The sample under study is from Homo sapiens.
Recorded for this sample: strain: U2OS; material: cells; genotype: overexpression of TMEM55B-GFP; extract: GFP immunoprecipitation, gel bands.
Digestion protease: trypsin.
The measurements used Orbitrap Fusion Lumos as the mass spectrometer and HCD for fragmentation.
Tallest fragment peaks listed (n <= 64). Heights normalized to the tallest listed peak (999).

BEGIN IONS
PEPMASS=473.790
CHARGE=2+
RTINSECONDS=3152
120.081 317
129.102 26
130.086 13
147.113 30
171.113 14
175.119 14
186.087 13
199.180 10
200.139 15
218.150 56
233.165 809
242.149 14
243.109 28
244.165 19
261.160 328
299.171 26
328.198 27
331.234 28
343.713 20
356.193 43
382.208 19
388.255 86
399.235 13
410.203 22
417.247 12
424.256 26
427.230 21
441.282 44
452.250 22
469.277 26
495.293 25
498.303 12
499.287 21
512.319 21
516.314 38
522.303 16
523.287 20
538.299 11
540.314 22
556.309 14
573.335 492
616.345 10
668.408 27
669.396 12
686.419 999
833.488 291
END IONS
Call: LFLGQGLAK
Probability correct: 0.99
Modified residues: none; Formula: C45H75N11O11; Intensity explained: 90%; Bond coverage: 8 of 8; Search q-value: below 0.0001; Observed mass: 945.565 Da
Interpreted peaks: 147.113 -> y1, 218.150 -> y2, 331.234 -> y3, 388.255 -> y4, 516.314 -> y5, 573.335 -> y6, 686.419 -> y7, 343.713 -> y7²⁺, 833.488 -> y8, 417.247 -> y8²⁺, 261.160 -> b2, 616.345 -> b6, 129.102 -> y1-H2O, 130.086 -> y1-NH3, 200.139 -> y2-H2O, 499.287 -> y5-NH3, 556.309 -> y6-NH3, 669.396 -> y7-NH3, 233.165 -> a2, 171.113 -> int LG, 186.087 -> int GQ, 242.149 -> int GLA, 243.109 -> int GQG, 299.171 -> int LGQ, 356.193 -> int LGQG, 120.081 -> immonium F